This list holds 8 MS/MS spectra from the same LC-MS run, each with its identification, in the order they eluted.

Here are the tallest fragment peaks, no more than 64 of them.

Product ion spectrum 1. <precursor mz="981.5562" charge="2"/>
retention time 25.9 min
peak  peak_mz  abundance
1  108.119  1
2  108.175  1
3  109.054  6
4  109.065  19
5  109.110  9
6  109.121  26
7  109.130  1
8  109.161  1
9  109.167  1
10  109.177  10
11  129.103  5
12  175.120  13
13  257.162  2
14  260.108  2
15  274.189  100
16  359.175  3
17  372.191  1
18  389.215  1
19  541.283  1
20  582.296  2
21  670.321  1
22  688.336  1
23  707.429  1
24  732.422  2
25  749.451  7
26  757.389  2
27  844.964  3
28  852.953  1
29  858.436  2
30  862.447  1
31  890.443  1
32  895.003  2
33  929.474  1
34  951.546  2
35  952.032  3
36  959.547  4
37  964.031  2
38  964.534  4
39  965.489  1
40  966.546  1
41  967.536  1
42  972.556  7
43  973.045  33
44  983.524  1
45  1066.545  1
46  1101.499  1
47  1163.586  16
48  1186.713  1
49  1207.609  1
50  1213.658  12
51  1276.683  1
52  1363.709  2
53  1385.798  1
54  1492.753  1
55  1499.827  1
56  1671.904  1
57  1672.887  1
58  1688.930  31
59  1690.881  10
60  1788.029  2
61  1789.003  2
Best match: KVAFFRPIINQASTDVR
ID confidence: 0.90
What each peak is: 175.120 -> y(1)+ | 257.162 -> y(2)-NH3+ | 274.189 -> y(2)+ | 372.191 -> y(3)-NH3+ | 389.215 -> y(3)+ | 732.422 -> b(6)-NH3+ | 749.451 -> b(6)+ | 844.964 -> b(15)++ | 890.443 -> y(8)+ | 972.556 -> precursor-H2O++ | 973.045 -> precursor-NH3++ | 1186.713 -> b(10)+ | 1213.658 -> y(11)+ | 1385.798 -> b(12)+ | 1671.904 -> b(15)-NH3+ | 1688.930 -> b(15)+

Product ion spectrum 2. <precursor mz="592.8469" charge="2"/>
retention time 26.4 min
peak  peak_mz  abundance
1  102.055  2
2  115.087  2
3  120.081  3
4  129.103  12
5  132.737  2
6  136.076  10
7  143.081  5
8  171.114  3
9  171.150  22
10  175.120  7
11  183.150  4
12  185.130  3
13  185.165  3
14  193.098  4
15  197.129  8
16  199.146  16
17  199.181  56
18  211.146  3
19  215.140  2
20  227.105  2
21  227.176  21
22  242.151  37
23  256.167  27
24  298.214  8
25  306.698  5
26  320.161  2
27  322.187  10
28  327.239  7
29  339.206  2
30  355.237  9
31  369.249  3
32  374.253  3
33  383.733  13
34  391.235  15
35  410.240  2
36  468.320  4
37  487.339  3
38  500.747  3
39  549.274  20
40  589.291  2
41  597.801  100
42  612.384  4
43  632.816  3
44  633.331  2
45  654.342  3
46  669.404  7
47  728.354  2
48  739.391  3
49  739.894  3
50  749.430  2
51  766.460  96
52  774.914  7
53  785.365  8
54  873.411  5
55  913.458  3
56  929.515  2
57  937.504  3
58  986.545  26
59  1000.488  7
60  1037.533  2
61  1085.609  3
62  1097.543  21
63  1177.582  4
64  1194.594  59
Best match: VVGYPGPLAVGR
ID confidence: 0.99
What each peak is: 136.076 -> imm. Y | 171.150 -> a(2)+ | 175.120 -> y(1)+ | 199.146 -> b(2)+ | 256.167 -> b(3)+ | 306.698 -> y(6)++ | 320.161 -> int(VGY) | 339.206 -> int(GPLA) | 383.733 -> y(8)++ | 612.384 -> y(6)+ | 669.404 -> y(7)+ | 749.430 -> y(8)-NH3+ | 766.460 -> y(8)+ | 929.515 -> y(9)+ | 986.545 -> y(10)+ | 1085.609 -> y(11)+
Looks chimeric with: IIAAVIPPSKGNYEFR, charge 3, m/z 592.34; its peaks: 227.176 -> b(2)+ | 298.214 -> b(3)+ | 322.187 -> y(2)+ | 369.249 -> b(4)+ | 468.320 -> b(5)+ | 785.365 -> y(6)+ | 913.458 -> y(7)+ | 1000.488 -> y(8)+ | 1097.543 -> y(9)+ | 1194.594 -> y(10)+

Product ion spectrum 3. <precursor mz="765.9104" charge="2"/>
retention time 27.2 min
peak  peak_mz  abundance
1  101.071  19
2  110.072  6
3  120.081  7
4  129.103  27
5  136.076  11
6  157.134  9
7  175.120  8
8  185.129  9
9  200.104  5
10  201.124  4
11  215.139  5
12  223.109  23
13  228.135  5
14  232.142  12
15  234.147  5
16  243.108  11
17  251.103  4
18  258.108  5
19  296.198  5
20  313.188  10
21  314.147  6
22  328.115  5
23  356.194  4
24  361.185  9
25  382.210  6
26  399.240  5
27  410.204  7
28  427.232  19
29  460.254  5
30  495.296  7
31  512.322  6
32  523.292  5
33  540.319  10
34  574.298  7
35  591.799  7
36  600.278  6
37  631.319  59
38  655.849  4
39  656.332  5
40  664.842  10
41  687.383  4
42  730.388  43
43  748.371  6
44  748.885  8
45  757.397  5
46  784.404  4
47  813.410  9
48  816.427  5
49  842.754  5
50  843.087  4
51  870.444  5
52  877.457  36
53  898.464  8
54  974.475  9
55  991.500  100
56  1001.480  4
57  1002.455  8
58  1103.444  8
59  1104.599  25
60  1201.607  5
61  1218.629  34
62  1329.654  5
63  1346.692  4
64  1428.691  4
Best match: LAQNINFVGNVEGR
ID confidence: 0.99
What each peak is: 101.071 -> imm. Q | 120.081 -> imm. F | 157.134 -> a(2)+ | 175.120 -> y(1)+ | 185.129 -> b(2)+ | 200.104 -> int(AQ) | 228.135 -> int(NI) | 232.142 -> y(2)+ | 243.108 -> int(QN) | 313.188 -> b(3)+ | 314.147 -> int(AQN) | 356.194 -> int(QNI) | 361.185 -> y(3)+ | 399.240 -> a(4)+ | 410.204 -> b(4)-NH3+ | 427.232 -> b(4)+ | 460.254 -> y(4)+ | 512.322 -> a(5)+ | 523.292 -> b(5)-NH3+ | 540.319 -> b(5)+ | 574.298 -> y(5)+ | 631.319 -> y(6)+ | 664.842 -> y(12)-H2O++ | 730.388 -> y(7)+ | 757.397 -> precursor-NH3++ | 784.404 -> b(7)-NH3+ | 877.457 -> y(8)+ | 974.475 -> y(9)-NH3+ | 991.500 -> y(9)+ | 1201.607 -> y(11)-NH3+ | 1218.629 -> y(11)+ | 1329.654 -> y(12)-NH3+ | 1346.692 -> y(12)+

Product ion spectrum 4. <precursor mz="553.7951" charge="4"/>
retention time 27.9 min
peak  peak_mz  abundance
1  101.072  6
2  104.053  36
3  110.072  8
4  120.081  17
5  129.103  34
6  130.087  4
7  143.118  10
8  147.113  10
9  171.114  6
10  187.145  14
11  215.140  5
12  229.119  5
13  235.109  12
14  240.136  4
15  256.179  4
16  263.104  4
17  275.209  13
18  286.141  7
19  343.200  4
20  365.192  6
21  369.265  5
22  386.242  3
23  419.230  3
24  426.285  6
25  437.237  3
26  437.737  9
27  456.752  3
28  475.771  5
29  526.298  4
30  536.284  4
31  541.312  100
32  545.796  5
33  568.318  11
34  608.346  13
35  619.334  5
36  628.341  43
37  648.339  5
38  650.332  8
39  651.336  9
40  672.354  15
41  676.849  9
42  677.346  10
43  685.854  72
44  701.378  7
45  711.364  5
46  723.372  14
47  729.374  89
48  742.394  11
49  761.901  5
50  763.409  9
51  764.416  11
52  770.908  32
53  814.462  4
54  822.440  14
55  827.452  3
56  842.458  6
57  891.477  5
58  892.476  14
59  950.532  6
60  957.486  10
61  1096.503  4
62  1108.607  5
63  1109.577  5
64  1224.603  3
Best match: RVLGDMGLDFGTKVDGFEKK
ID confidence: 0.99
What each peak is: 104.053 -> imm. M | 120.081 -> imm. F | 129.103 -> y(1)-H2O+ | 130.087 -> y(1)-NH3+ | 143.118 -> int(LG-CO) | 147.113 -> y(1)+ | 171.114 -> int(LG) | 229.119 -> int(LD) | 235.109 -> int(DF-CO) | 256.179 -> b(2)+ | 263.104 -> int(DF) | 275.209 -> y(2)+ | 286.141 -> int(LGD) | 343.200 -> int(KVD) | 365.192 -> b(7)++ | 369.265 -> b(3)+ | 386.242 -> y(3)-H2O+ | 419.230 -> y(11)+++ | 426.285 -> b(4)+ | 475.771 -> y(8)++ | 526.298 -> y(9)++ | 541.312 -> b(5)+ | 545.796 -> y(10)-H2O++ | 608.346 -> y(5)+ | 619.334 -> y(11)-H2O++ | 628.341 -> y(11)++ | 672.354 -> b(6)+ | 676.849 -> y(12)-H2O++ | 677.346 -> y(12)-NH3++ | 685.854 -> y(12)++ | 701.378 -> a(7)+ | 711.364 -> b(7)-H2O+ | 723.372 -> y(6)+ | 729.374 -> b(7)+ | 742.394 -> y(13)++ | 761.901 -> y(14)-H2O++ | 770.908 -> y(14)++ | 814.462 -> a(8)+ | 822.440 -> y(7)+ | 842.458 -> b(8)+ | 950.532 -> y(8)+ | 957.486 -> b(9)+ | 1108.607 -> y(10)+

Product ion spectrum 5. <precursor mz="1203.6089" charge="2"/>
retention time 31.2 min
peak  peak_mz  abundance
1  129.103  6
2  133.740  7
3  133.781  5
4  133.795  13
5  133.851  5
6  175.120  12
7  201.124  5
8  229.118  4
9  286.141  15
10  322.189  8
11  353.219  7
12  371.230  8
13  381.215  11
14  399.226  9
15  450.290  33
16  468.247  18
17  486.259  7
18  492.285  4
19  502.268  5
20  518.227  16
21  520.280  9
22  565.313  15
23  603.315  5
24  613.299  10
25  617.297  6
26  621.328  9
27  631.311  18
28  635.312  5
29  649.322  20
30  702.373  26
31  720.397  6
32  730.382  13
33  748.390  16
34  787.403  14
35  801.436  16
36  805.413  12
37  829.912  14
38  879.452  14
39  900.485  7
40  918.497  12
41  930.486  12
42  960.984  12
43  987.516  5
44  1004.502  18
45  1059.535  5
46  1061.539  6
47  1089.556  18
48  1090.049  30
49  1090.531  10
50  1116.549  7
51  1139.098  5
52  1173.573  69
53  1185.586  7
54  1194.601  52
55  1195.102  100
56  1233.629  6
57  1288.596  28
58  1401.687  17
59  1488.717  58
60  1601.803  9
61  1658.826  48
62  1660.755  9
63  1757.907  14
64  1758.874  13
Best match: EVGLSYVGISLDGGEEVHDKFR
ID confidence: 0.99
What each peak is: 175.120 -> y(1)+ | 201.124 -> a(2)+ | 229.118 -> b(2)+ | 286.141 -> b(3)+ | 322.189 -> y(2)+ | 371.230 -> a(4)+ | 381.215 -> b(4)-H2O+ | 399.226 -> b(4)+ | 450.290 -> y(3)+ | 468.247 -> b(5)-H2O+ | 486.259 -> b(5)+ | 565.313 -> y(4)+ | 621.328 -> a(6)+ | 631.311 -> b(6)-H2O+ | 649.322 -> b(6)+ | 702.373 -> y(5)+ | 720.397 -> a(7)+ | 730.382 -> b(7)-H2O+ | 748.390 -> b(7)+ | 787.403 -> b(8)-H2O+ | 801.436 -> y(6)+ | 805.413 -> b(8)+ | 829.912 -> y(15)++ | 879.452 -> y(16)++ | 900.485 -> b(9)-H2O+ | 918.497 -> b(9)+ | 930.486 -> y(7)+ | 960.984 -> y(17)++ | 987.516 -> b(10)-H2O+ | 1004.502 -> y(18)++ | 1059.535 -> y(8)+ | 1089.556 -> y(20)++ | 1090.049 -> y(20)++ 13C | 1116.549 -> y(9)+ | 1139.098 -> y(21)++ | 1173.573 -> y(10)+ | 1194.601 -> precursor-H2O++ | 1195.102 -> precursor-NH3++ | 1233.629 -> b(12)+ | 1288.596 -> y(11)+ | 1401.687 -> y(12)+ | 1488.717 -> y(13)+ | 1601.803 -> y(14)+ | 1658.826 -> y(15)+ | 1757.907 -> y(16)+

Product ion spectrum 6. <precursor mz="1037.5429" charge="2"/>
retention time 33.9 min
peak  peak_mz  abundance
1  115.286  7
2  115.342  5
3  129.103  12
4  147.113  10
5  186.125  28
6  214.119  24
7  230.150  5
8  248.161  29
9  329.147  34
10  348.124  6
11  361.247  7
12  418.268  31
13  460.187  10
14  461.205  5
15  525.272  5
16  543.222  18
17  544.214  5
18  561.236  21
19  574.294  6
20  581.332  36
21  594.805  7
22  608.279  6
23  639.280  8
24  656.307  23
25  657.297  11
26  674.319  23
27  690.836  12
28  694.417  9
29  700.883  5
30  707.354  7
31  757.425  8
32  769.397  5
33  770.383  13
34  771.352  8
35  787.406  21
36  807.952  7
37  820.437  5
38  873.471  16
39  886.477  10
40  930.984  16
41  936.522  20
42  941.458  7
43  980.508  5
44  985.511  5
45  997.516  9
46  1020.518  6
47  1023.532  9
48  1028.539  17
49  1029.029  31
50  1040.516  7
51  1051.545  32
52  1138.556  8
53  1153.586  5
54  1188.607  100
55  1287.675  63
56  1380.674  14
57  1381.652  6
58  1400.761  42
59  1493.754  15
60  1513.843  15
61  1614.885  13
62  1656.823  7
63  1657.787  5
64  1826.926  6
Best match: NVDMTLLVHDNQIYGLTK
ID confidence: 0.99
What each peak is: 129.103 -> y(1)-H2O+ | 147.113 -> y(1)+ | 186.125 -> a(2)+ | 214.119 -> b(2)+ | 230.150 -> y(2)-H2O+ | 248.161 -> y(2)+ | 329.147 -> b(3)+ | 348.124 -> int(DMT) | 361.247 -> y(3)+ | 418.268 -> y(4)+ | 460.187 -> b(4)+ | 543.222 -> b(5)-H2O+ | 544.214 -> b(5)-NH3+ | 561.236 -> b(5)+ | 581.332 -> y(5)+ | 594.805 -> y(10)++ | 656.307 -> b(6)-H2O+ | 657.297 -> b(6)-NH3+ | 674.319 -> b(6)+ | 690.836 -> b(12)++ | 694.417 -> y(6)+ | 700.883 -> y(12)++ | 757.425 -> y(13)++ | 769.397 -> b(7)-H2O+ | 770.383 -> b(7)-NH3+ | 787.406 -> b(7)+ | 807.952 -> y(14)++ | 873.471 -> y(15)++ | 886.477 -> b(8)+ | 930.984 -> y(16)++ | 936.522 -> y(8)+ | 1023.532 -> b(9)+ | 1028.539 -> precursor-H2O++ | 1029.029 -> precursor-NH3++ | 1051.545 -> y(9)+ | 1138.556 -> b(10)+ | 1188.607 -> y(10)+ | 1287.675 -> y(11)+ | 1380.674 -> b(12)+ | 1400.761 -> y(12)+ | 1493.754 -> b(13)+ | 1513.843 -> y(13)+ | 1614.885 -> y(14)+ | 1656.823 -> b(14)+ | 1826.926 -> b(16)+

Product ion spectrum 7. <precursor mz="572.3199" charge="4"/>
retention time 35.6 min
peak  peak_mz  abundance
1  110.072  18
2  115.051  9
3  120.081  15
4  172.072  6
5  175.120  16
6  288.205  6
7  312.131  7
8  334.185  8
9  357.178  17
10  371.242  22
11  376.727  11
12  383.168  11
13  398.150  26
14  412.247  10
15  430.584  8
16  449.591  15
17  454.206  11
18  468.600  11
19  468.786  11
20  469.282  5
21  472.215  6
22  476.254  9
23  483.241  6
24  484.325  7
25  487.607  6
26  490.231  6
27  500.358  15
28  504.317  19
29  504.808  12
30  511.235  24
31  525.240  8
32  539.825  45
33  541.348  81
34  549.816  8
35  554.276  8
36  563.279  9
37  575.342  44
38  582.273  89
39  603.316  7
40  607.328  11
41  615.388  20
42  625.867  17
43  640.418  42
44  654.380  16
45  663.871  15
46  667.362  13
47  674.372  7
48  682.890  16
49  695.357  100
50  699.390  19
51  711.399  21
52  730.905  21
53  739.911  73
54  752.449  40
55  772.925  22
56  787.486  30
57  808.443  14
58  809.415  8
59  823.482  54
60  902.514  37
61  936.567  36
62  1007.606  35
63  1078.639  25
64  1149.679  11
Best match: MEHIAIIGGGGTAAALAHDLVLR
ID confidence: 0.99
What each peak is: 110.072 -> imm. H | 115.051 -> int(GG) | 172.072 -> int(GGG) | 175.120 -> y(1)+ | 288.205 -> y(2)+ | 376.727 -> y(6)++ | 398.150 -> b(3)+ | 412.247 -> y(7)++ | 468.786 -> y(8)++ | 483.241 -> a(4)+ | 500.358 -> y(4)+ | 511.235 -> b(4)+ | 539.825 -> y(10)++ | 554.276 -> a(5)+ | 575.342 -> y(11)++ | 582.273 -> b(5)+ | 615.388 -> y(5)+ | 625.867 -> y(12)++ | 654.380 -> y(13)++ | 667.362 -> a(6)+ | 674.372 -> y(14)-NH3++ | 682.890 -> y(14)++ | 695.357 -> b(6)+ | 711.399 -> y(15)++ | 730.905 -> y(16)-H2O++ | 739.911 -> y(16)++ | 752.449 -> y(6)+ | 808.443 -> b(7)+ | 823.482 -> y(7)+ | 936.567 -> y(8)+ | 1007.606 -> y(9)+ | 1078.639 -> y(10)+ | 1149.679 -> y(11)+

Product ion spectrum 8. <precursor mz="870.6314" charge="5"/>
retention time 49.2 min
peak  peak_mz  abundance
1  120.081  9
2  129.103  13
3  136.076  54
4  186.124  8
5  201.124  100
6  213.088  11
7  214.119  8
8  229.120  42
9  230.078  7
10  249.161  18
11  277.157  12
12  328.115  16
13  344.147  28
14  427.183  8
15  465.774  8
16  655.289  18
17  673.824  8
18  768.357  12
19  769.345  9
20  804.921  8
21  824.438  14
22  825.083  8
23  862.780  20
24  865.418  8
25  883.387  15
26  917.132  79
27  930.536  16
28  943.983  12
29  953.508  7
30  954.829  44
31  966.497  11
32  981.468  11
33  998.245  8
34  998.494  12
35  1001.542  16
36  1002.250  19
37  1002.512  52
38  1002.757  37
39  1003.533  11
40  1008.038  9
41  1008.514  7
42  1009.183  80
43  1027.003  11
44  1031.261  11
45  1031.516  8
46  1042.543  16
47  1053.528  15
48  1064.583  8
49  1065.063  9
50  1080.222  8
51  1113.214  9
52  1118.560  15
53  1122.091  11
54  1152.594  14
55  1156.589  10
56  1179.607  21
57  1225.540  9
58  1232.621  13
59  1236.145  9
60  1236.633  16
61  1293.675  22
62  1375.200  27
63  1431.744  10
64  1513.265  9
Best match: DIDPDVNNLDNVYLYDIDDLKEVVEENLAQRREEASK
ID confidence: 0.99
What each peak is: 129.103 -> y(1)-H2O+ | 136.076 -> imm. Y | 186.124 -> int(VN-CO) | 201.124 -> a(2)+ | 213.088 -> int(DP) | 214.119 -> int(VN) | 229.120 -> b(2)+ | 230.078 -> int(DN) | 249.161 -> int(YL-CO) | 277.157 -> int(YL) | 328.115 -> int(DPD) | 344.147 -> b(3)+ | 427.183 -> int(DPDV) | 655.289 -> b(6)+ | 769.345 -> b(7)+ | 824.438 -> y(21)+++ | 862.780 -> y(22)+++ | 883.387 -> b(8)+ | 917.132 -> y(23)+++ | 943.983 -> y(16)++ | 954.829 -> y(24)+++ | 1003.533 -> y(8)+ | 1008.038 -> y(17)++ | 1009.183 -> y(25)+++ | 1064.583 -> y(18)++ | 1080.222 -> y(27)+++ | 1118.560 -> y(28)+++ | 1122.091 -> y(19)++ | 1179.607 -> y(20)++ | 1225.540 -> b(11)+ | 1236.145 -> y(21)++ | 1293.675 -> y(22)++ | 1375.200 -> y(23)++ | 1431.744 -> y(24)++ | 1513.265 -> y(25)++

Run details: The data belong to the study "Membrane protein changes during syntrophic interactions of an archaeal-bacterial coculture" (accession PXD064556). Species listed for the study: Nitratidesulfovibrio vulgaris str. Hildenborough and Methanococcus maripaludis S2. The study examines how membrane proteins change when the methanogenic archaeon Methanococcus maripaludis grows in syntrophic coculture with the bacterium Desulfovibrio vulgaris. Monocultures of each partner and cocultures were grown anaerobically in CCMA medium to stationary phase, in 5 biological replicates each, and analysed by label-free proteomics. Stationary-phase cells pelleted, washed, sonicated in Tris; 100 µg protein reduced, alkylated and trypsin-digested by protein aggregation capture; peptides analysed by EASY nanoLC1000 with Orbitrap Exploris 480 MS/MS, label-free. Experimental condition: material: whole cells; medium: CCMA medium, anaerobic, 37 °C; time: stationary phase. Proteolytic enzyme: trypsin. Instrument: Orbitrap Exploris 480; fragmentation: HCD.